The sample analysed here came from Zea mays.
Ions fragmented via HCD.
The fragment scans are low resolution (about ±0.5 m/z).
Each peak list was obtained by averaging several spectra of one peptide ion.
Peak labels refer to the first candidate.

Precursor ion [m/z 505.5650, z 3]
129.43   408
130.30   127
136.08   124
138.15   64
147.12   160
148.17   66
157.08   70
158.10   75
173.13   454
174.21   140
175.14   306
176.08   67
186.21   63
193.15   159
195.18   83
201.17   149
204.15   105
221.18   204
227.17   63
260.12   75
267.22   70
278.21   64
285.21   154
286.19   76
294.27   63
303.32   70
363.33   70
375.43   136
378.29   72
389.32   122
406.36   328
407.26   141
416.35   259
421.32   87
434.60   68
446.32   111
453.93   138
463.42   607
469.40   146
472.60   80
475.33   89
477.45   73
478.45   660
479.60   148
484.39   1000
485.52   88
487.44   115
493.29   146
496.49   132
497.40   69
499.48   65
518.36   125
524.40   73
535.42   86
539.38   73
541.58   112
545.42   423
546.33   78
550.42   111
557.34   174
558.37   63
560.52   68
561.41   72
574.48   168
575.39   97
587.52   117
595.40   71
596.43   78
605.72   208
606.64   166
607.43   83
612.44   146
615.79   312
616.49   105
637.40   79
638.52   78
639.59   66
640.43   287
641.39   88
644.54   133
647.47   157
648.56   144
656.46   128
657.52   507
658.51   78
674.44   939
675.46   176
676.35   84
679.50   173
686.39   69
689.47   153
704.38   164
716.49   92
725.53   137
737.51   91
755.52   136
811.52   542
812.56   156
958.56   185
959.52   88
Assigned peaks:
175.14: y1
303.32: y2
416.35: y3
545.42: y4
674.44: y5
811.52: y6
406.36: y6++
958.56: y7
587.52: y9++
615.79: y10++
689.47: y11++
285.21: b2
557.34: b5
704.38: b6
421.32: b7++
550.42: b9++
656.46: y5-H2O
267.22: b2-H2O
539.38: b5-H2O
686.39: b6-H2O
546.33: y4 isotope
558.37: b5 isotope
675.46: y5 isotope
812.56: y6 isotope
959.52: y7 isotope
Potential peptides:
1. HM[Oxidation]GSQFHEELQR (99%)
Modified residues: oxidation on M2
Bond coverage: 10 of 11
Order taken from the database: S4-Q5